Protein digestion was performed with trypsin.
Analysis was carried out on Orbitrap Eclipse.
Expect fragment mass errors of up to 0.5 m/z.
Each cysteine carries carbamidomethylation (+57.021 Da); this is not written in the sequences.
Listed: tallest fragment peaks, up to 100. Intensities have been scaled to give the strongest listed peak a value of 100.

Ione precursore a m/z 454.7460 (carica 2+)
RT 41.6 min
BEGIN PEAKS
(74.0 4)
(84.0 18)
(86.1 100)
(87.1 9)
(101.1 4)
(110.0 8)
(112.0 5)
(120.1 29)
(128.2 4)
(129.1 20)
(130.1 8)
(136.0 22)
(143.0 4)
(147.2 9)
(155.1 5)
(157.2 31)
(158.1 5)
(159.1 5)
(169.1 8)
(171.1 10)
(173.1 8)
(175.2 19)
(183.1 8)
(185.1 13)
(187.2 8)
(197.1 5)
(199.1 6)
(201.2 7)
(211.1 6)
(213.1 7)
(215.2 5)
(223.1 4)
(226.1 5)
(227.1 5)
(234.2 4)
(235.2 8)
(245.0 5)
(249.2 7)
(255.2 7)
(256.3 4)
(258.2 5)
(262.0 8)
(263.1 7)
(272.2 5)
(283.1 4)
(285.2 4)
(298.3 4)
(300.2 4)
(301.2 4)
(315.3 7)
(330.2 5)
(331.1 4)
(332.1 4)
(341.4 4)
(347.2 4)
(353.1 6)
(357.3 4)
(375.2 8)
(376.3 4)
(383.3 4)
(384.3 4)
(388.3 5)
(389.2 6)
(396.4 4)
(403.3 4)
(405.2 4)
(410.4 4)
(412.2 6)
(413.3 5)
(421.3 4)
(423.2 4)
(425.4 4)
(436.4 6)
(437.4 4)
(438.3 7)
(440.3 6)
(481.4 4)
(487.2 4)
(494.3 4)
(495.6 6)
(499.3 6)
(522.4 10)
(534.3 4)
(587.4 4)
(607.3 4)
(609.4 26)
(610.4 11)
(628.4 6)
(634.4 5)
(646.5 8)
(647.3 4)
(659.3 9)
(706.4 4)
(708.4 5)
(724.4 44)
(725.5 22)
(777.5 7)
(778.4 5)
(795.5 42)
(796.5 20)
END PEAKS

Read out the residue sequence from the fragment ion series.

From precursor m/z 454.7460 and charge 2+, the neutral mass comes to 907.477 Da.

y series (read from the C-terminus; start 19.018, water plus a proton):
y1 175.2: +156.2 = R
y3 375.2: +200.0 = a gap that may be A + E, or L/I + S, or T + V (this step gives no order)
y4 522.4: +147.2 = F
y5 609.4: +87.0 = S
y6 724.4: +115.0 = D
y7 795.5: +71.1 = A
Subtracting the last y ion from MH+: 113.0 = L/I

b series from the N-terminal end, starting value H+ (1.007):
b2 185.1: +184.1 = a gap that may be A + L/I, or P + S (this step gives no order)
b3 300.2: +115.1 = D
b5 534.3: +234.1 = a gap that may be A + Y, or F + S, or H + P, or M(+15.99) + S (this step gives no order)
Interval from the last b ion to the full peptide (MH+ less H2O): 356.2 = a stretch of undetermined residues

What the steps support is LADSF{200.0}R; they leave the rest open. L is written for L/I.

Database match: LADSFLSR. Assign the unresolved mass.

200.0: LS, 200.116 by calculation
Calculated mass 907.476 Da; observed 907.477 Da.

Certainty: near certain
Annotated peaks: 175.2 [y1]; 375.2 [y3]; 522.4 [y4]; 262.0 [y4²⁺]; 609.4 [y5]; 724.4 [y6]; 795.5 [y7]; 185.1 [b2]; 300.2 [b3]; 534.3 [b5]; 357.3 [y3-H2O]; 157.2 [a2]; 272.2 [a3]; 120.1 [F immonium]; 610.4 [y5 13C]; 725.5 [y6 13C]; 796.5 [y7 13C]